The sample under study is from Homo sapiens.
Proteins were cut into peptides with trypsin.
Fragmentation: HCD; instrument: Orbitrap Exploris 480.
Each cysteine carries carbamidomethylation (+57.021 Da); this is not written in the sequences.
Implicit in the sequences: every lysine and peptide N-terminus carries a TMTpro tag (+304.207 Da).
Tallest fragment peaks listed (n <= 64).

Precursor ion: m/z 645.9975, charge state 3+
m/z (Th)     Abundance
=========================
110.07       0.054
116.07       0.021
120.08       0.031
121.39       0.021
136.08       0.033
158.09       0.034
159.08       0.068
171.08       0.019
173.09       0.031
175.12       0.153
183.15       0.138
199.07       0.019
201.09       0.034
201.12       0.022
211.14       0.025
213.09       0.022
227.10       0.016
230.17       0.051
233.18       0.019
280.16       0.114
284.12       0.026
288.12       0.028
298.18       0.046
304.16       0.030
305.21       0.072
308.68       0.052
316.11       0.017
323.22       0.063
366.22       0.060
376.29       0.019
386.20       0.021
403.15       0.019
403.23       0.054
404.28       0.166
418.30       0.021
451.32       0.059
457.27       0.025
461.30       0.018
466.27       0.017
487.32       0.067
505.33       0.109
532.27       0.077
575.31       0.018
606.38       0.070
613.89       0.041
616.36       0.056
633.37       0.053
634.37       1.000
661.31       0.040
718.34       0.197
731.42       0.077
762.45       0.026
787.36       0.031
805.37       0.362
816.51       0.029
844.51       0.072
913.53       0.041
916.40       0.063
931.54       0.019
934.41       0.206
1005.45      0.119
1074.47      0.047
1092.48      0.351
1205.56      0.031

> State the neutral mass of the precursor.
The calculation (m/z − 1.00728) × 3 returns 1934.971 Da.

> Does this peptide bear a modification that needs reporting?
The answer is yes: deamidation on Q12.

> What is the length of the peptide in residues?
A total of 15 residues.

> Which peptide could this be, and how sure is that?
VTEPISAESGEQ[Deamidated]VER (very strong)

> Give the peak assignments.
ion	m/z
y1	175.12
y2	304.16
y3	403.23
y4	532.27
y5	661.31
y6	718.34
y7	805.37
y8	934.41
y9	1005.45
y10	1092.48
y11	1205.56
b1	404.28
b2	505.33
b3	634.37
b4	731.42
b5	844.51
b6	931.54
y1-NH3	158.09
y3-NH3	386.20
y7-H2O	787.36
y8-H2O	916.40
y10-H2O	1074.47
b2-H2O	487.32
b3-H2O	616.36
b6-H2O	913.53
a1	376.29
a3	606.38
a5	816.51
int(SA)	159.08
int(AE-CO)	173.09
int(PI-CO)	183.15
int(AE)	201.09
int(IS)	201.12
int(PI)	211.14
int(EP)	227.10
int(PIS-H2O)	280.16
int(SAE)	288.12
int(PIS)	298.18
int(GEQ[Deamidated])	316.11
int(ESGE)	403.15
tag ion	305.21